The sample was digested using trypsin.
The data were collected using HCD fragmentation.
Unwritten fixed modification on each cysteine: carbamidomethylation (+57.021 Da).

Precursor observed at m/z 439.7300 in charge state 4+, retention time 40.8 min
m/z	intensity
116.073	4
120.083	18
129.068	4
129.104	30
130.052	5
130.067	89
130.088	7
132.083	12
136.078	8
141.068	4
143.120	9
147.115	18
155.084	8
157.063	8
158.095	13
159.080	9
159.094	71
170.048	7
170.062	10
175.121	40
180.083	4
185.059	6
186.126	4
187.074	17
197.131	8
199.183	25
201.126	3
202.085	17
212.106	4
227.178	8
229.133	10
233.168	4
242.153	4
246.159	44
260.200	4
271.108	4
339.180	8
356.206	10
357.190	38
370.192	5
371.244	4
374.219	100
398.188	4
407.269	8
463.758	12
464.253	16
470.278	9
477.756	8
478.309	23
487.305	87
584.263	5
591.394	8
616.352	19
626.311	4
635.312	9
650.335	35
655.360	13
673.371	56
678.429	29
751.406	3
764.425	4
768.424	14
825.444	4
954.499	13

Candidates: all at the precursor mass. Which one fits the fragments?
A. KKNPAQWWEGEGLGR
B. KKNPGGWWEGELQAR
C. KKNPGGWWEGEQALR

The answer is B.

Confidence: confident, 99%
Marked peaks:
y(3)	374.219
y(4)	487.305
Imm-W	159.094
y(6)	673.371
y(2)	246.159
y(1)	175.121
y(3)-NH3	357.190
b(2) 2+	129.104
y(5)	616.352
int EG	187.074
b(7)	768.424
y(1)-NH3	158.095
b(8)	954.499
y(6)-H2O	655.360
y(3)-H2O	356.206
y(2)-NH3	229.133
b(11) 2+	635.312
y(4)-NH3	470.278
int EG-CO	159.080
int PG	155.084
b(8) 2+	477.756
int NP	212.106
int PGGW	398.188
b(3) 2+	186.126
int LQ	242.153
b(3)	371.244
b(11)-H2O 2+	626.311